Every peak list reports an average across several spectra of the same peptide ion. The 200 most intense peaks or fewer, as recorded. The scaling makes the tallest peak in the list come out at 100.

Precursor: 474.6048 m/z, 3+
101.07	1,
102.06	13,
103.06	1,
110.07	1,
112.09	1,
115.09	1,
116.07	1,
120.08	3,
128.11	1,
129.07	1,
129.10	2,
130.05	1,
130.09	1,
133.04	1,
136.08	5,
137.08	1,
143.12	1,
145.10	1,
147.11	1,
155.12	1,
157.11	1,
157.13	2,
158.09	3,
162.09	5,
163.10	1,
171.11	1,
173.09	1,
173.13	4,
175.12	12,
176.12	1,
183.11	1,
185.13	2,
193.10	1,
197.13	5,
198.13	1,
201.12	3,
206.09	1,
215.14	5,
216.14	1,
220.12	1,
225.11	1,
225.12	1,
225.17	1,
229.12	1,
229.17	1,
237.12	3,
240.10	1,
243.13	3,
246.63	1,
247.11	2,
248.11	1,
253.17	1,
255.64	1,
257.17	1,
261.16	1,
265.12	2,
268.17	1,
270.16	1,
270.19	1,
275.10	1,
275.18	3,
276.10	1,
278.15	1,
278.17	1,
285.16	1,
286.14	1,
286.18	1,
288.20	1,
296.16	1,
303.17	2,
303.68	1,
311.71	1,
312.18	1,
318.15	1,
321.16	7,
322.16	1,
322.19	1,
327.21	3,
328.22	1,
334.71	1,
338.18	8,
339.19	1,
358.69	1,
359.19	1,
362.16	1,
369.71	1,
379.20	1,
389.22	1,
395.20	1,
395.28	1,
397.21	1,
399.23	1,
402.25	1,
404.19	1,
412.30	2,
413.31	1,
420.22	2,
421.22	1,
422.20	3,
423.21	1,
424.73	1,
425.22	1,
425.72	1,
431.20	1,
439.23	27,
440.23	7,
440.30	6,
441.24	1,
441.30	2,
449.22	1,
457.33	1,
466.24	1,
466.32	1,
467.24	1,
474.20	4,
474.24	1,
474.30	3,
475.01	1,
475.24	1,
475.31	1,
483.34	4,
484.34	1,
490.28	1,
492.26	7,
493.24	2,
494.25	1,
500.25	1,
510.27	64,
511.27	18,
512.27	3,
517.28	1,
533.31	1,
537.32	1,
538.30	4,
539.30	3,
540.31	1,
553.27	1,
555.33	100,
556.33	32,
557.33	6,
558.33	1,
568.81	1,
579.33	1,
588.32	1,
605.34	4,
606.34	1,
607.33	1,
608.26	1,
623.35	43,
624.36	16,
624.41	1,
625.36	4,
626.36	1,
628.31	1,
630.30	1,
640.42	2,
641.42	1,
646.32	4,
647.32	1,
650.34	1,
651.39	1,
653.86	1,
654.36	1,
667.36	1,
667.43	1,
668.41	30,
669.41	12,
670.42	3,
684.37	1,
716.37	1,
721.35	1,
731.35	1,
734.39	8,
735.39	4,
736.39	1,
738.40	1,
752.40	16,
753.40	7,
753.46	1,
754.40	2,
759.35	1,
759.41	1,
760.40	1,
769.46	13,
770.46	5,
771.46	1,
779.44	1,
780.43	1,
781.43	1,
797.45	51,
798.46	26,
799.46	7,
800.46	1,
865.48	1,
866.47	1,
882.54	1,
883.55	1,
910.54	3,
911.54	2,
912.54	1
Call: KLSLDIEIATYR [99%]
Mods: none | Elemental formula: C64H108N16O20 | Bond coverage: 7 of 11 | Taxon: Homo sapiens | Order not fixed by the main ion series: K1-D5
Matched peaks: 102.06 imm(E), 103.06 imm(E) isotope, 112.09 imm(R-NH3), 136.08 imm(Y), 137.08 imm(Y) isotope, 145.10 internal-AT-CO, 157.11 y(1)-H2O, 157.13 internal-IA-CO, 158.09 y(1)-NH3, 173.09 internal-AT, 173.13 internal-LS-CO, 175.12 y(1), 176.12 y(1) isotope, 183.11 internal-LS-H2O, 185.13 internal-IA, 201.12 internal-LS, 215.14 internal-IE-CO, 216.14 internal-IE-CO isotope, 220.12 y(3) 2+, 225.12 internal-IE-H2O, 229.12 internal-LD, 237.12 internal-TY-CO, 243.13 internal-IE, 246.63 y(4)-H2O 2+, 247.11 internal-TY-H2O, 248.11 internal-TY-H2O isotope, 255.64 y(4) 2+, 265.12 internal-TY, 268.17 internal-IAT-H2O, 286.18 internal-IAT, 303.17 y(5)-H2O 2+, 303.68 y(5)-H2O 2+ isotope, 312.18 y(5) 2+, 321.16 y(2)-NH3, 322.16 y(2)-NH3 isotope, 338.18 y(2), 339.19 y(2) isotope, 421.22 y(3)-H2O, 422.20 y(3)-NH3, 423.21 y(3)-NH3 isotope, 424.73 y(7)-NH3 2+, 439.23 y(3), 440.23 y(3) isotope, 441.24 y(3) 2nd isotope, 492.26 y(4)-H2O, 493.24 y(4)-NH3, 494.25 y(4)-NH3 isotope, 510.27 y(4), 511.27 y(4) isotope, 512.27 y(4) 2nd isotope, 538.30 y(9)-H2O 2+, 605.34 y(5)-H2O, 606.34 y(5)-H2O isotope, 607.33 y(5)-H2O 2nd isotope, 623.35 y(5), 624.36 y(5) isotope, 625.36 y(5) 2nd isotope, 626.36 y(5) 3rd isotope, 734.39 y(6)-H2O, 735.39 y(6)-H2O isotope, 736.39 y(6)-H2O 2nd isotope, 752.40 y(6), 753.40 y(6) isotope, 754.40 y(6) 2nd isotope, 865.48 y(7), 866.47 y(7) isotope

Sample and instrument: Sample species: Homo sapiens. Fragmentation = HCD.